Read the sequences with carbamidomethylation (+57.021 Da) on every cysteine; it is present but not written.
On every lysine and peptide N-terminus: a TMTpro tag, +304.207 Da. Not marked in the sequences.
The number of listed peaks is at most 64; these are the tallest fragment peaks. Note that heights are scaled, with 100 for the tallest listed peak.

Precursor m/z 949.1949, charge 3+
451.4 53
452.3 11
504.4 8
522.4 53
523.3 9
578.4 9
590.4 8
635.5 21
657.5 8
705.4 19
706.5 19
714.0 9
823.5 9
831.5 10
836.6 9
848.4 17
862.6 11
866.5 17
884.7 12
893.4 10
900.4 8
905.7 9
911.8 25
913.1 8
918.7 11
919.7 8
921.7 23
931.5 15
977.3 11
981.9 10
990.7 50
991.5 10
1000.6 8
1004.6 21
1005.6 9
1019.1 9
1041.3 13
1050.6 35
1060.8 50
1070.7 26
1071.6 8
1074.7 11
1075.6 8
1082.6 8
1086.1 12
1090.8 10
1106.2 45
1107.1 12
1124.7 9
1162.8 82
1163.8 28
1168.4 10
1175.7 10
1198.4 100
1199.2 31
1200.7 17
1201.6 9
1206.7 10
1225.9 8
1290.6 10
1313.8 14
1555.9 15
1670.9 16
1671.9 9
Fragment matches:
ion	m/z
y1	451.4
y2	522.4
y3	635.5
y4	706.5
y5	866.5
y8	1175.7
y12^2	823.5
y14^2	921.7
b2	590.4
b3	705.4
b6	1004.6
b8	1200.7
b9	1313.8
b10^2	714.0
b11	1555.9
b12	1670.9
b13^2	884.7
b15^2	990.7
b16^2	1070.7
b17^2	1106.2
b18^2	1162.8
b19^2	1198.4
y2-18	504.4
y7-18	1060.8
b5-17	900.4
y1+i	452.3
y2+i	523.3
b6+i	1005.6
b8+i	1201.6
b12+i	1671.9
Peptide candidates: {"WVDPN(deam)SPVLLEDPVLCALAK": 0.95}
Formula: C118[13C]14H211N25[15N]4O37S | Error: +1.3 ppm | Stretches of unproven order: W1-V2, P4-S6, P7-V8, V14-L15

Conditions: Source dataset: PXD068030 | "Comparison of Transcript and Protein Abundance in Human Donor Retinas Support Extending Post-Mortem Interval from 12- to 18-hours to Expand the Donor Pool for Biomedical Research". Material from Homo sapiens was analysed. Protease for the digest: trypsin. The instrument was Orbitrap Eclipse, and the fragmentation method was CID. Fragments were measured at unit resolution, so match them within 0.5 m/z.